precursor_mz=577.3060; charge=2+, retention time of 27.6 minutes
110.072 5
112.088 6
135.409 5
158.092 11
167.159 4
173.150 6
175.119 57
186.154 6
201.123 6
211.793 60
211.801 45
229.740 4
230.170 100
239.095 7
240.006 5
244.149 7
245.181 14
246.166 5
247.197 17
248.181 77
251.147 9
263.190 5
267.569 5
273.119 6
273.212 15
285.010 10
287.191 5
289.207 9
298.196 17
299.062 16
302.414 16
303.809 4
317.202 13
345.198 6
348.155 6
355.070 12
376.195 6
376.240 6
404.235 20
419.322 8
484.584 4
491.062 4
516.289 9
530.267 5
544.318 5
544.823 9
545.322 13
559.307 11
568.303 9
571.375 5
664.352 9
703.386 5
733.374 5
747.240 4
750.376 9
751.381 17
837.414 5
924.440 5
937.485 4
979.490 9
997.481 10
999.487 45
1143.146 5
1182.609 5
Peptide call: (+229.16)-SSPYSIDR
How sure: very high
Other candidates: none close
PTMs: a TMT 6/10/11-plex tag on the N-terminus
Chemical formula: C47[13C]4H81N12[15N]O17
Theoretical neutral mass: 1152.5978 Da
Precursor error: -0.3 ppm
Intensity explained: 35%
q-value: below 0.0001
Precursor neutral mass: 1152.597 Da
What each peak is: 175.119 [y1] | 750.376 [y6] | 837.414 [y7] | 317.202 [b1] | 404.235 [b2] | 664.352 [b4] | 751.381 [b5] | 979.490 [b7] | 158.092 [y1-NH3] | 273.119 [y2-NH3] | 733.374 [b5-H2O] | 289.207 [a1] | 376.240 [a2] | 568.303 [prec-H2O++] | 348.155 [int SPY] | 112.088 [immonium R-NH3] | 230.170 [tag ion]

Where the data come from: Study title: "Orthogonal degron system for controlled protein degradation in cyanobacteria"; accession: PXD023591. Sample species: Synechococcus elongatus PCC 7942 = FACHB-805. Acetone precipitation, TFE-assisted reduction/alkylation, trypsin/LysC digestion, C18 StageTip cleanup, TMT labelling and pooling; nanoLC C18 125-min gradient on Q Exactive HF-X, top-15 HCD DDA. Proteolysis was carried out with trypsin.